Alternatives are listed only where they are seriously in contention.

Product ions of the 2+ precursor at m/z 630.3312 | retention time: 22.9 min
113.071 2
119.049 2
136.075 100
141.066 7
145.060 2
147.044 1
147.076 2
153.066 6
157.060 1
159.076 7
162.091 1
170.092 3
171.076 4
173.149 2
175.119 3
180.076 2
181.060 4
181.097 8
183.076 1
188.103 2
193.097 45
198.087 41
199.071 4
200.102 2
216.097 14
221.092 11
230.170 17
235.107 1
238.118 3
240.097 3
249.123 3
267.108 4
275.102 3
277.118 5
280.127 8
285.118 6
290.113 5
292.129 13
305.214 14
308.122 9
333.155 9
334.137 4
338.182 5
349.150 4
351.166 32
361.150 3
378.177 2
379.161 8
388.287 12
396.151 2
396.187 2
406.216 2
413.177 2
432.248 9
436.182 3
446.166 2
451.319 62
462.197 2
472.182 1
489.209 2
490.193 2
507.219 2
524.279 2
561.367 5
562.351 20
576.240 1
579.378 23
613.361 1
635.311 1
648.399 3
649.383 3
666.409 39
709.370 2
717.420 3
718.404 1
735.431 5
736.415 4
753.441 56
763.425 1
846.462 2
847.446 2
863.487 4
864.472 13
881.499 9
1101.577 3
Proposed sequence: ASGYQSSQK[TMTpro]
Certainty: almost certain, 99%
Theoretical neutral mass: 1258.6478 Da | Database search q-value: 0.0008 | Neutral mass: 1258.648 Da
Fragment annotation: 451.319 -> y1, 579.378 -> y2, 666.409 -> y3, 753.441 -> y4, 881.499 -> y5, 1101.577 -> y7, 159.076 -> b2, 216.097 -> b3, 379.161 -> b4, 507.219 -> b5, 561.367 -> y2-H2O, 562.351 -> y2-NH3, 648.399 -> y3-H2O, 649.383 -> y3-NH3, 735.431 -> y4-H2O, 736.415 -> y4-NH3, 863.487 -> y5-H2O, 864.472 -> y5-NH3, 432.248 -> y5-H2O²⁺, 141.066 -> b2-H2O, 198.087 -> b3-H2O, 361.150 -> b4-H2O, 489.209 -> b5-H2O, 490.193 -> b5-NH3, 576.240 -> b6-H2O, 188.103 -> a3, 351.166 -> a4, 145.060 -> internal SG, 193.097 -> internal GY-CO, 221.092 -> internal GY, 290.113 -> internal SGY-H2O, 292.129 -> internal YQ, 308.122 -> internal SGY, 349.150 -> internal GYQ, 436.182 -> internal SGYQ, 136.075 -> imm Y, 305.214 -> intact tag

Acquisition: Species: Mus musculus. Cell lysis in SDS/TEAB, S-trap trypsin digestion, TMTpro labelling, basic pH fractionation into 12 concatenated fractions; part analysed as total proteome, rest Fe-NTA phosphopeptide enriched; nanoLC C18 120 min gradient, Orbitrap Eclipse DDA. Recorded for this sample: material: chondrocytes; extract: total protein (unenriched); fraction: 03. Proteolysis: trypsin.